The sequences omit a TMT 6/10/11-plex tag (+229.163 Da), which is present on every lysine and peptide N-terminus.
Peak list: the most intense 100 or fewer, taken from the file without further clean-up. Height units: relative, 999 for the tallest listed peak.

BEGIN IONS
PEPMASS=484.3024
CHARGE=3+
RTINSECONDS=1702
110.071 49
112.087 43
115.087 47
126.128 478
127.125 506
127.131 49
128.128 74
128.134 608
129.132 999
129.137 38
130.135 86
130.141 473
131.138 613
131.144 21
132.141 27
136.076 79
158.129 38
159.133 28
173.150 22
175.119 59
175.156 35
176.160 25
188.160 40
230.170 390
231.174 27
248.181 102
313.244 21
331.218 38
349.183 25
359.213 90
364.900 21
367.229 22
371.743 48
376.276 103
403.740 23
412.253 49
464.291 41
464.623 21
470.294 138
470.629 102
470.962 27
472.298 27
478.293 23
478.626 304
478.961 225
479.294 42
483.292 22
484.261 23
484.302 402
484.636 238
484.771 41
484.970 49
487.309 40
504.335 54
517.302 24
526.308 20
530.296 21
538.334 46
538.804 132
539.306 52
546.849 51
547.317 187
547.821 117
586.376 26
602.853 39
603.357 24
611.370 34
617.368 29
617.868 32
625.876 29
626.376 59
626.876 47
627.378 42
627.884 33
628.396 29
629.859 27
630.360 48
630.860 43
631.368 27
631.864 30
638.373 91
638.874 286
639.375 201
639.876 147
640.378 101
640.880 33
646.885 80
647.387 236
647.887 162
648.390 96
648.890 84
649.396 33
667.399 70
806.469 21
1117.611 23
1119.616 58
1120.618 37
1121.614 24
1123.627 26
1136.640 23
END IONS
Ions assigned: 376.276 = y1 +K, 504.335 = y2 +Q, 667.399 = y3 +Y, 412.253 = y4^2+ +R, 546.849 = y6^2+ +IR, 364.900 = y6^3+, 359.213 = b1 +E, 472.298 = b2 +I, 628.396 = b3 +R, 487.309 = y2-NH3, 806.469 = y4-NH3, 403.740 = y4-NH3^2+, 538.334 = y6-NH3^2+, 611.370 = b3-NH3, 331.218 = a1, 478.293 = precursor-H2O^3+, 478.626 = precursor-NH3^3+, 484.302 = precursor^3+, 112.087 = immonium R-NH3, 136.076 = immonium Y, 230.170 = whole tag, 126.128 = tag reporter, 127.125 = tag reporter, 127.131 = tag reporter, 128.128 = tag reporter, 128.134 = tag reporter, 129.132 = tag reporter, 129.137 = tag reporter, 130.135 = tag reporter, 130.141 = tag reporter, 131.138 = tag reporter, 131.144 = tag reporter, 132.141 = tag reporter isotope, 231.174 = whole tag isotope, 478.961 = precursor-NH3^3+ isotope, 479.294 = precursor-NH3^3+ 2nd isotope, 484.636 = precursor^3+ isotope, 484.970 = precursor^3+ 2nd isotope
Proposed peptide: EIRRYQK (almost certain, 99%)
Molecular formula: C59[13C]8H113N17[15N]2O16 | Calculated mass: 1449.8822 Da | Mass error: +2.2 ppm | Cleavages seen: 6 of 6 | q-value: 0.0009 | Measured neutral mass: 1449.885 Da | Stretches of unproven order: none

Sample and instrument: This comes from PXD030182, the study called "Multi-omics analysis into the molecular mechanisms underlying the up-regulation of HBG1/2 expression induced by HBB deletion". The sample was obtained from Homo sapiens. The study asks how homozygous knockout of HBB in the human erythroid progenitor cell line HUDEP2 leads to up-regulation of HBG1/2 (fetal globin). Wild-type and HBB-knockout cells (three biological replicates each) were compared by ATAC-seq, RNA-seq, TMT-labelled proteomics and TiO2-enriched phosphoproteomics. Recorded for this sample: strain: HUDEP2; material: cells; mixed conditions: wild type and HBB knockout. Digestion of the proteins employed trypsin. The measurements used LTQ Orbitrap as the mass spectrometer and HCD for fragmentation.